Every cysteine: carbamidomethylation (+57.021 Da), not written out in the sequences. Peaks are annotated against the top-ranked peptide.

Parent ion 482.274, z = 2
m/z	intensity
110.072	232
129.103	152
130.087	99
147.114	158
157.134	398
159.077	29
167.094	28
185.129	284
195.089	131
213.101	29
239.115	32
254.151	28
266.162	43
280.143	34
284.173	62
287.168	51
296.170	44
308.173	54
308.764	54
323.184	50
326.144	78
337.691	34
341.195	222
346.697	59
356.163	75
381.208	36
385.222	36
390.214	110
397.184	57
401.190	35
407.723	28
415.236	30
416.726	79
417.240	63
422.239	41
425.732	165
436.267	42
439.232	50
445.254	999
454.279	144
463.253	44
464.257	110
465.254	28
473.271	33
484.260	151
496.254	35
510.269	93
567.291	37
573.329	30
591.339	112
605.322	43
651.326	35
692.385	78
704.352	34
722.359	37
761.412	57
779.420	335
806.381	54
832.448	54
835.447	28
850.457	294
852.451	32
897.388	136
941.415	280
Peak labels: immonium H (110.072), y1-18 (129.103), y1-17 (130.087), y1 (147.114), a2 (157.134), int(AS) (159.077), int(GH-28) (167.094), b2 (185.129), int(GH) (195.089), int(TH) (239.115), b3-18 (254.151), y2-18 (266.162), y2 (284.173), y5(2+) (296.170), int(HIG) (308.173), y3-18 (323.184), y6-18(2+) (337.691), y3 (341.195), y6(2+) (346.697), y7-18(2+) (381.208), y7(2+) (390.214), int(ASTH) (397.184), y8-18(2+) (416.726), y8(2+) (425.732), y4-18 (436.267), int(STHI) (439.232), y4 (454.279), p-18(2+) (473.271), b5 (510.269), y5 (591.339), y6 (692.385), y7-18 (761.412), y7 (779.420), y8-18 (832.448), y8 (850.457)
First choice: IASTHIGHK
Conf.: 99%
PTMs: none; Backbone bonds with an ion: 8 of 8; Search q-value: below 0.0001; Protein: MICOS complex subunit MIC60 (MIC60, Q5A044); Position in protein: 164-172

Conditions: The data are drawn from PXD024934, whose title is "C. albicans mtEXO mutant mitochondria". Biological source: Candida albicans. The sample: material: isolated mitochondria; extract: FASP trypsin digest. Cleavage enzyme: trypsin. Recorded with HCD fragmentation (instrument: LTQ Orbitrap Elite).